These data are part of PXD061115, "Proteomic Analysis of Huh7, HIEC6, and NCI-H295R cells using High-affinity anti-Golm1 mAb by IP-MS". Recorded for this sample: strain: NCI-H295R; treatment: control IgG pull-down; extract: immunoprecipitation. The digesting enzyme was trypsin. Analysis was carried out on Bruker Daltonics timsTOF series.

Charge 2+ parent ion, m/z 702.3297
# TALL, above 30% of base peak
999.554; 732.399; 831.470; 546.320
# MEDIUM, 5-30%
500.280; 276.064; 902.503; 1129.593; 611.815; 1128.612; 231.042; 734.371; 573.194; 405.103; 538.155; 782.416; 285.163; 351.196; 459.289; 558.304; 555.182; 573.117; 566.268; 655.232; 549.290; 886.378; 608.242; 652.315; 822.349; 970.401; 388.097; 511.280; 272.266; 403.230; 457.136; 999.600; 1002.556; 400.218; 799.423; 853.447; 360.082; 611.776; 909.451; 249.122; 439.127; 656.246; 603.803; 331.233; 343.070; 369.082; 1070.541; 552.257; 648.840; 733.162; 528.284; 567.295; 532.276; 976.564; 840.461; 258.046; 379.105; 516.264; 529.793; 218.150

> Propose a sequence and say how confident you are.
C(+57.02)N(+0.98)EPAVWSQLAK
P(correct): 99%
Alternatives: none

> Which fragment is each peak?
mz,ion
218.150,y2
331.233,y3
459.289,y4
546.320,y5
732.399,y6
831.470,y7
902.503,y8
999.554,y9
500.280,y9^2
1128.612,y10
276.064,b2
405.103,b3
573.194,b5
555.182,b5-H2O
655.232,b6-NH3
400.218,internal SQLA